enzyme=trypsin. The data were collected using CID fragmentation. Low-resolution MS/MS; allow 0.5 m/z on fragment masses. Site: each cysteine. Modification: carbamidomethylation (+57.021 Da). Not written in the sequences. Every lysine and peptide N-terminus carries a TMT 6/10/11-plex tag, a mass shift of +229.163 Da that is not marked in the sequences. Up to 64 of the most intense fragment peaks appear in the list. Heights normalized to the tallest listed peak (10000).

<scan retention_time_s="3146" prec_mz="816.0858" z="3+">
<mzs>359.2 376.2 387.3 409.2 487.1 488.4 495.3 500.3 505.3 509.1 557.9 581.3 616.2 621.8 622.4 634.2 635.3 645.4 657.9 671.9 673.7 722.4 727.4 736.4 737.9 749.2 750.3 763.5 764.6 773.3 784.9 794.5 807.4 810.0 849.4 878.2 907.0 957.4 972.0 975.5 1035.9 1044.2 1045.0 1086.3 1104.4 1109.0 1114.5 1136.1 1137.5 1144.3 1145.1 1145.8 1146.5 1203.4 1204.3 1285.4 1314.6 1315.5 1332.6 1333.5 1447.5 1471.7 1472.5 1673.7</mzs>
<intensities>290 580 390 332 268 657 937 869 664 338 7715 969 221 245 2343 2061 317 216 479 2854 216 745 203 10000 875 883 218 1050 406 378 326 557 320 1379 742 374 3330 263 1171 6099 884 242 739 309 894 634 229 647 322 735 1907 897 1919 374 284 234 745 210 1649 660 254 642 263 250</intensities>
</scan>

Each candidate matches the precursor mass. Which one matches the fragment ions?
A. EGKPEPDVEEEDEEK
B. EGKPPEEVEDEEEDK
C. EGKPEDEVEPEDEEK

Option C, EGKPEDEVEPEDEEK. Matched ions (b and y): 18 for A, 12 for B and 28 for C.

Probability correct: 0.99
Marked peaks: y(1) 376.2, b(3) 2+ 387.3, b(5) 2+ 500.3, y(2) 505.3, b(6) 2+ 557.9, y(3)-H2O 616.2, b(7) 2+ 622.4, y(3) 634.2, y(3) iso1 635.3, b(8) 2+ 671.9, b(9)-H2O 2+ 727.4, b(9) 2+ 736.4, y(4) 749.2, y(4) iso1 750.3, b(3) 773.3, b(10) 2+ 784.9, parent-H2O 3+ 810.0, b(11) 2+ 849.4, y(5) 878.2, b(12) 2+ 907.0, y(6)-H2O 957.4, b(13) 2+ 972.0, y(6) 975.5, y(7) 1104.4, b(6) 1114.5, y(8) 1203.4, y(8) iso1 1204.3, y(9) 1332.6, y(9) iso1 1333.5, y(10) 1447.5, b(9) 1471.7, b(9) iso1 1472.5, y(12) 1673.7